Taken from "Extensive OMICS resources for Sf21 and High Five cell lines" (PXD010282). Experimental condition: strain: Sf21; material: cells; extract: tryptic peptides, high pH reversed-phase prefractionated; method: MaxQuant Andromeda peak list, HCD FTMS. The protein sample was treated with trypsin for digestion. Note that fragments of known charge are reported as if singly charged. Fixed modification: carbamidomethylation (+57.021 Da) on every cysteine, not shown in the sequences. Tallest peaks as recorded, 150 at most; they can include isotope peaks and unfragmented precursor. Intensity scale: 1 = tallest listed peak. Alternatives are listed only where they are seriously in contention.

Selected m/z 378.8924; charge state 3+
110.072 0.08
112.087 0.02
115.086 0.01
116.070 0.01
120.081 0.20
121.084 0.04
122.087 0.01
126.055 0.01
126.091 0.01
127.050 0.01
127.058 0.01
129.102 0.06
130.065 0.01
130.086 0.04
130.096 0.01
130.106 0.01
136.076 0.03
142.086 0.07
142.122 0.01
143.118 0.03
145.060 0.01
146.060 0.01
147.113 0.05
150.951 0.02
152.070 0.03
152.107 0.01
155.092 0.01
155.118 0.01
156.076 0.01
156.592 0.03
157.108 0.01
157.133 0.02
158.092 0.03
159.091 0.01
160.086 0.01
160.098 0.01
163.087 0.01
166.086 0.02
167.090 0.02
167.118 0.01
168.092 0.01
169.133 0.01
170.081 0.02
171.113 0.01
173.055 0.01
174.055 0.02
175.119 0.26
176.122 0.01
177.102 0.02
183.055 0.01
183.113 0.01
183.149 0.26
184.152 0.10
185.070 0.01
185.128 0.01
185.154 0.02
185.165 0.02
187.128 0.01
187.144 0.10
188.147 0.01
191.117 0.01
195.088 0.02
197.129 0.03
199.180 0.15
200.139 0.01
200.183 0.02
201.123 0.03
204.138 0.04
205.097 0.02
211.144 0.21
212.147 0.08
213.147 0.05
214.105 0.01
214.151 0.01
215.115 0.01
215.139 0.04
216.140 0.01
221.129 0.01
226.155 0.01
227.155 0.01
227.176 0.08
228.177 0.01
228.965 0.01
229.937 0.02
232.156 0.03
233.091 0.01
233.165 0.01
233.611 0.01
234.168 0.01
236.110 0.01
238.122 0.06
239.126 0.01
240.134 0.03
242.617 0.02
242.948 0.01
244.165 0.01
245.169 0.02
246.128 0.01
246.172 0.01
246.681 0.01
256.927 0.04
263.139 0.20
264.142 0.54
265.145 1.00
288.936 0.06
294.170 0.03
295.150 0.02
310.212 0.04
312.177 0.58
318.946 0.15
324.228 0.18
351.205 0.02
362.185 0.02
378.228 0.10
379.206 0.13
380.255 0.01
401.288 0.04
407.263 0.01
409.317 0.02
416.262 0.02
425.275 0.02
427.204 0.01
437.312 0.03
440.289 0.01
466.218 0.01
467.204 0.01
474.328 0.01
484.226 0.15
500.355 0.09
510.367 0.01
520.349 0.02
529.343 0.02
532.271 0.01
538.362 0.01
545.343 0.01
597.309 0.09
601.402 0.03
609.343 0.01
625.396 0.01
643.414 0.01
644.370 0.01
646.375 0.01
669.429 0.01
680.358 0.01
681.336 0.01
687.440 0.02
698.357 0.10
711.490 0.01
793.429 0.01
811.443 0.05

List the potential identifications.
PLLLTLGDHR (0.99)

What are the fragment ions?
y1 (175.119), y2 (312.177), y2^2 (156.592), y3 (427.204), y3^2 (214.105), y4 (484.226), y4^2 (242.617), y5 (597.309), y6 (698.357), y7 (811.443), b2 (211.144), b3 (324.228), b4 (437.312), b5 (538.362), y1-H2O (157.108), y1-NH3 (158.092), y2-H2O (294.170), y2-NH3 (295.150), y4-H2O (466.218), y4-NH3 (467.204), y4-H2O^2 (233.611), y6-NH3 (681.336), y7-H2O (793.429), b5-H2O (520.349), a2 (183.149), a4 (409.317), a5 (510.367), imm. H (110.072), imm. R-NH3 (112.087), y1 isotope (176.122)

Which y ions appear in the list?
y1, y2, y3, y4, y5, y6 and y7.

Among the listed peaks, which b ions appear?
b2, b3, b4 and b5.